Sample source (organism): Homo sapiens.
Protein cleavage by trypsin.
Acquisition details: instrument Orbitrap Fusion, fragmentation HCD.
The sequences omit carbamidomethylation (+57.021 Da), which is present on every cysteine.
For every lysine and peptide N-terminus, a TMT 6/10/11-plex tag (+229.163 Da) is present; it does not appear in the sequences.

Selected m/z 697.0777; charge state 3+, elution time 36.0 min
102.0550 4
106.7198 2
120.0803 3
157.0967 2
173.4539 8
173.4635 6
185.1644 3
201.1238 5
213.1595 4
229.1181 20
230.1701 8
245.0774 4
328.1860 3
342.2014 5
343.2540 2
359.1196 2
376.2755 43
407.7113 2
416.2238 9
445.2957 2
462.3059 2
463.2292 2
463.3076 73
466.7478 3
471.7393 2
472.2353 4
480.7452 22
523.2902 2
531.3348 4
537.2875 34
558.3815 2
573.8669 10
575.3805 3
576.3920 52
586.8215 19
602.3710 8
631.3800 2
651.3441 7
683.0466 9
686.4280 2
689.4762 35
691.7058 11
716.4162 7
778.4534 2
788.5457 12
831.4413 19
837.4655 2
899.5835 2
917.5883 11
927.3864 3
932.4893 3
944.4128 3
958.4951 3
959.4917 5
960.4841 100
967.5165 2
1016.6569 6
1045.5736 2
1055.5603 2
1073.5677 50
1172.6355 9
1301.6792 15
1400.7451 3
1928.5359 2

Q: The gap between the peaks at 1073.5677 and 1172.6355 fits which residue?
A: Between the peaks lies a gap of 99.0678, matching valine (V), for which the residue mass is 99.0684.

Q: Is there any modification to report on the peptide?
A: No reportable modification.

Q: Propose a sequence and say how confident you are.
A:
* LSTANDEIVEVLLSK (prob. 99%)

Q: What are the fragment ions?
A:
- 102.0550: E immonium
- 185.1644: int(IV-28)
- 201.1238: int(LS)
- 213.1595: int(IV)
- 229.1181: int(VE)
- 230.1701: cleaved tag
- 245.0774: int(DE)
- 328.1860: int(VEV)
- 342.2014: int(EIV)
- 343.2540: b1
- 359.1196: int(NDE)
- 376.2755: y1
- 445.2957: y2-18
- 463.3076: y2
- 531.3348: b3
- 558.3815: y3-18
- 576.3920: y3
- 602.3710: b4
- 689.4762: y4
- 716.4162: b5
- 788.5457: y5
- 831.4413: b6
- 899.5835: y6-18
- 917.5883: y6
- 932.4893: a7
- 960.4841: b7
- 1016.6569: y7
- 1045.5736: a8
- 1055.5603: b8-18
- 1073.5677: b8
- 1172.6355: b9
- 1301.6792: b10
- 1400.7451: b11